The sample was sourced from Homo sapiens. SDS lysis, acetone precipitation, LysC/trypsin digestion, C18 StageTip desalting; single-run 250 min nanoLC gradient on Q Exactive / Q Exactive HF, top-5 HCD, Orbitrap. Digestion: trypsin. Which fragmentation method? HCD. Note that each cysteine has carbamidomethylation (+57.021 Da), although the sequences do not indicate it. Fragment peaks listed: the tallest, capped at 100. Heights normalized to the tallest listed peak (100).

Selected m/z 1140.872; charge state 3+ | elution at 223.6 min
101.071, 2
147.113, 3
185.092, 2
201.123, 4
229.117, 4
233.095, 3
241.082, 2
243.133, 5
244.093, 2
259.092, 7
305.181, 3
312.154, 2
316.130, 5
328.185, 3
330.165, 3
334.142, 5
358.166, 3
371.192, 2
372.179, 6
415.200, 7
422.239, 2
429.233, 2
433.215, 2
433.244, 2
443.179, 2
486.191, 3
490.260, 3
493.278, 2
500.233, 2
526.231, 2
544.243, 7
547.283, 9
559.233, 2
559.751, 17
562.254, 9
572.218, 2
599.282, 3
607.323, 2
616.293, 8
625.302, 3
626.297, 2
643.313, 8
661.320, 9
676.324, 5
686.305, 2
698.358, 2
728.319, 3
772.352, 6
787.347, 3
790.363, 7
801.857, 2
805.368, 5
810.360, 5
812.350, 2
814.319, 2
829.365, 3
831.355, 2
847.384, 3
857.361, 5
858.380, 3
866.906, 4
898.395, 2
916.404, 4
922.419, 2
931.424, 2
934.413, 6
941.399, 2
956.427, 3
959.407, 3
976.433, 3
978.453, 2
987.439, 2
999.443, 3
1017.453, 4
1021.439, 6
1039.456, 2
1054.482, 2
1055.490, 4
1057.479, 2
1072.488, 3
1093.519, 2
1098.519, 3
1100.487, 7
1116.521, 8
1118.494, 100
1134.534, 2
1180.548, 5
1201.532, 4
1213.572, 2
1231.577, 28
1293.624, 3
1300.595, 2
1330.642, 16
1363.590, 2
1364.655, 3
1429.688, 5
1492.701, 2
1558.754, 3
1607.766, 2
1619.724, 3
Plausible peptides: {"TMTVEVEGSTVNDQQLEEVVLPSEEEGGGAGTK isolated at M+1": "very likely, 90%"}
Chemical formula: C141H231N37O59S; Matched intensity: 76%; Backbone bonds with an ion: 23 of 32; Protein match: A-kinase anchor protein 12 (AKAP12, Q02952); Taxon: Homo sapiens; Order not shown by the fragments: T1-M2, T10-V11, N12-D13, L16-E17, E18-V19, S23-E24, G29-A30, G31-T32
Peak identities:
  101.071 imm(Q)
  147.113 y1
  185.092 int PS
  201.123 int TV
  229.117 int VE
  233.095 b2
  241.082 int EE-H2O
  243.133 int LE
  244.093 int DQ
  259.092 int EE
  305.181 y3
  312.154 int TVE-H2O
  316.130 b3-H2O
  328.185 int VEV
  330.165 int TVE
  334.142 b3
  371.192 int QLE
  372.179 int LEE
  415.200 b4-H2O
  429.233 int TVEV
  433.215 b4
  433.244 y5
  443.179 int PSEE
  486.191 int NDQQ
  490.260 y6
  500.233 int QLEE
  544.243 b5-H2O
  547.283 y7
  559.751 y12^2+
  562.254 b5
  572.218 int PSEEE
  616.293 y13^2+
  643.313 b6-H2O
  661.320 b6
  676.324 y8
  772.352 b7-H2O
  790.363 b7
  805.368 y9
  847.384 b8
  916.404 b9-H2O
  934.413 b9
  1017.453 b10-H2O
  1021.439 y11
  1100.487 y12-H2O
  1116.521 b11-H2O
  1118.494 y12
  1134.534 b11
  1213.572 y13-H2O
  1231.577 y13
  1330.642 y14
  1363.590 b13
  1429.688 y28^2+
  1558.754 y16
  1619.724 b15